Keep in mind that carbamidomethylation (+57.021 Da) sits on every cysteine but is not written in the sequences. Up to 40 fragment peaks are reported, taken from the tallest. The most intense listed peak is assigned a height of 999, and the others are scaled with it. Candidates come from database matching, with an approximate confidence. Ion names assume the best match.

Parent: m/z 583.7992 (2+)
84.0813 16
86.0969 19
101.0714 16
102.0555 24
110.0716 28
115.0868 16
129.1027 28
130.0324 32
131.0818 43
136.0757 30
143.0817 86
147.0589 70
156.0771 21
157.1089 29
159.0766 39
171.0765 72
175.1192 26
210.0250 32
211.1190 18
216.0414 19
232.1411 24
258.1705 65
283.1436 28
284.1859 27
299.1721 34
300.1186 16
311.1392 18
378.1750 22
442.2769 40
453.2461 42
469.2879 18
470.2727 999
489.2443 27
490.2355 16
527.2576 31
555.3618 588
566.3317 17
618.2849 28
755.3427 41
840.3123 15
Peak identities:
175.1192,y1 +R
232.1411,y2 +G
489.2443,y5 +GAE
618.2849,y6 +E
755.3427,y7 +H
378.1750,y7²⁺
527.2576,y10²⁺ +GQL
299.1721,b3 +IGQ
157.1089,y1-H2O
490.2355,y9-NH3²⁺
86.0969,immonium L/I
101.0714,immonium Q
102.0555,immonium E
110.0716,immonium H
Proposed peptides:
* IGQLHEGAEGR (confidence 90%)
Mods: none
Chemical formula: C48H79N17O17
Monoisotopic mass: 1165.5840 Da
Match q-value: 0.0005
Protein match: RRM domain-containing protein (Esi_0055_0022, D7G466)
Position in protein: 348-358
Species: Ectocarpus siliculosus
Measured neutral mass: 1165.584 Da
Order not fixed by the main ion series: G2-Q3, G7-E9

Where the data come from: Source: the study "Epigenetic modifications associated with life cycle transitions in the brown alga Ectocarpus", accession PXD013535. The sample is from Ectocarpus siliculosus. Conditions of this sample: strain: Ec32; material: histones from isolated nuclei; extract: acid-extracted histones, SDS-PAGE gel band, protease digest. The proteins were cleaved with trypsin. Spectra were acquired by HCD fragmentation; the instrument was Q Exactive HF-X.